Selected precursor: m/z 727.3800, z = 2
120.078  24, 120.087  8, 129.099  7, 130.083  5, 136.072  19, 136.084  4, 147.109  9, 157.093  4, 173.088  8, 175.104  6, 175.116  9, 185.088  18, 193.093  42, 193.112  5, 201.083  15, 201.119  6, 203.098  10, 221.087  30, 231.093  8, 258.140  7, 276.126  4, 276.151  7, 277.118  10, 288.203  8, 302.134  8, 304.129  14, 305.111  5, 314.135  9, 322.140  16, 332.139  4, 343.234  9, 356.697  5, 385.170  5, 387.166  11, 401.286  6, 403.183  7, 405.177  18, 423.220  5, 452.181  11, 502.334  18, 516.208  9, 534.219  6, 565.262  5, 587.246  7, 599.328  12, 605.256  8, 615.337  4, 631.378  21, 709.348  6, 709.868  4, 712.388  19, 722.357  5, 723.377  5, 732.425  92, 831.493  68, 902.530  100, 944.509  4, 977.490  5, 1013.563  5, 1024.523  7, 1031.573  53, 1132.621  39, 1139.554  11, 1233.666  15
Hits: {"GYTTEAVTETILR": "99%"}
Elemental formula: C63H104N16O23; Calculated mass: 1452.7460 Da; Bond coverage: 10 of 12; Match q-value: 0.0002; Stretches of unproven order: G1-Y2, L12-R13
Marked peaks:
288.20 → y2
401.29 → y3
502.33 → y4
631.38 → y5
732.43 → y6
831.49 → y7
902.53 → y8
1031.57 → y9
1132.62 → y10
1233.67 → y11
322.14 → b3
1013.56 → y9-18
304.13 → b3-18
405.18 → b4-18
534.22 → b5-18
605.26 → b6-18
302.13 → int TEA
403.18 → int TTEA

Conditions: The material is from Methylocystis hydrogenophila. Conditions of this sample: strain: SC2; material: cells. Cleaved with trypsin. The experiment used Q Exactive as its mass spectrometer.